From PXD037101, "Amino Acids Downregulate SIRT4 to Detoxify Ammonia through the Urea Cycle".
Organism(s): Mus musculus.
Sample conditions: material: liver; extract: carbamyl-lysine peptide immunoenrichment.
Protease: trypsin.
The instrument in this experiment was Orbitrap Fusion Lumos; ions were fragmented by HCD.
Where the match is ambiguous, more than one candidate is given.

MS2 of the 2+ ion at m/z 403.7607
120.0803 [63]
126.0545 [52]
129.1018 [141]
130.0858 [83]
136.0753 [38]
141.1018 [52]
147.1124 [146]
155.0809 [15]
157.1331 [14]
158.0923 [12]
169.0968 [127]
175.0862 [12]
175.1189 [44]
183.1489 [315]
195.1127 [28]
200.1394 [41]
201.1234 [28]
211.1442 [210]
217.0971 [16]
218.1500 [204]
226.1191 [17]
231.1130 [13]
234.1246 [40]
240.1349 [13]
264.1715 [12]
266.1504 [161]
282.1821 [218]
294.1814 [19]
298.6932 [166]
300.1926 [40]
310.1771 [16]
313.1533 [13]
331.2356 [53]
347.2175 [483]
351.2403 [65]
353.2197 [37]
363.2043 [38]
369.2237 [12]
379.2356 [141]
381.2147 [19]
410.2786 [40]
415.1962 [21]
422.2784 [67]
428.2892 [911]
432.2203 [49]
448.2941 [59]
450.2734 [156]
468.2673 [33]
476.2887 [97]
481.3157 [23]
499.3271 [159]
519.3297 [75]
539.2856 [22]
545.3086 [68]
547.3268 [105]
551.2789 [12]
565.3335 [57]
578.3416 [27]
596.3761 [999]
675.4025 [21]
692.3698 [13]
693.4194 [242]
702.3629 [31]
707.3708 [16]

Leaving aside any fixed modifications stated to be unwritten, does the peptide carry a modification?
Nope.

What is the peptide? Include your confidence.
IPPAPLAK - confident, 99%

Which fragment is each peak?
596.3761 y6, 428.2892 y4, 347.2175 y7++, 183.1489 a2, 693.4194 y7, 282.1821 APL internal, 211.1442 b2, 218.1500 y2, 298.6932 y6++, 266.1504 PPA internal, 499.3271 y5, 450.2734 PAPLA internal, 147.1124 y1, 129.1018 y1-H2O, 379.2356 b4, 169.0968 PA internal, 547.3268 PPAPLA internal, 476.2887 b5, 130.0858 y1-NH3, 351.2403 a4, 448.2941 a5, 331.2356 y3, 141.1018 PA-CO internal, 200.1394 y2-H2O, 410.2786 y4-H2O, 363.2043 PPAP internal, 353.2197 APLA internal, 195.1127 PP internal, 201.1234 y2-NH3